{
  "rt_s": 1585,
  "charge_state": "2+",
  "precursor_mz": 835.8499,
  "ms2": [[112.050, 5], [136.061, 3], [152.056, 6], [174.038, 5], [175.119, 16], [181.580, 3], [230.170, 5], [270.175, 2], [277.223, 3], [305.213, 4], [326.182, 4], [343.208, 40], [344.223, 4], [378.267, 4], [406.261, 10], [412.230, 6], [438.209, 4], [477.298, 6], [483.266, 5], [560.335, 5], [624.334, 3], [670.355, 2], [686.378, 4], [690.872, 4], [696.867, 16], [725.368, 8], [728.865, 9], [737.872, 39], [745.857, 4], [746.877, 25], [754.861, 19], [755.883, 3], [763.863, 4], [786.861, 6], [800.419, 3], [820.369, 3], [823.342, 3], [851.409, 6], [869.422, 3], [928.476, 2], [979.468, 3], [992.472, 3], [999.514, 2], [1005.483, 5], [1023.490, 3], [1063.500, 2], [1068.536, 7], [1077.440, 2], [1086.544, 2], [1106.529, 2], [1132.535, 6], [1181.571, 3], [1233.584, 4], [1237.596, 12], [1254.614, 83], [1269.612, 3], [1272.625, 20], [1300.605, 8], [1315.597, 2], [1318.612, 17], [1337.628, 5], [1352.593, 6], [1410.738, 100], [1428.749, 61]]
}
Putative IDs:
  [+304.2071]-TAM[+15.9949]GS[+79.9663]NQAS[+79.9663]PAR, probability 99%
PTMs: a TMTpro tag on the N-terminus, oxidation on M3, phosphorylation on S5 and phosphorylation on S9
Chemical formula: C54[13C]7H106N18[15N]2O28P2S
Theoretical neutral mass: 1669.6857 Da
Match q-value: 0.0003
Source protein: Protein Niban 1 (Niban1, Q3UW53)
Peaks accounted for:
  175.119 y1
  305.213 whole tag
  326.182 y3-NH3
  343.208 y3
  378.267 a1
  406.261 b1
  412.230 y4-H3PO4
  477.298 b2
  483.266 y5-H3PO4
  560.335 b3-CH4SO
  624.334 b3
  725.368 y7-H3PO4
  786.861 precursor-H3PO4^2+
  823.342 y7
  992.472 b7-H3PO4

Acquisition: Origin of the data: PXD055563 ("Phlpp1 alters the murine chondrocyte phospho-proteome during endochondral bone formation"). The sample analysed here came from Mus musculus. The digestion used trypsin. The mass spectrometer used for acquisition was Orbitrap Fusion Lumos.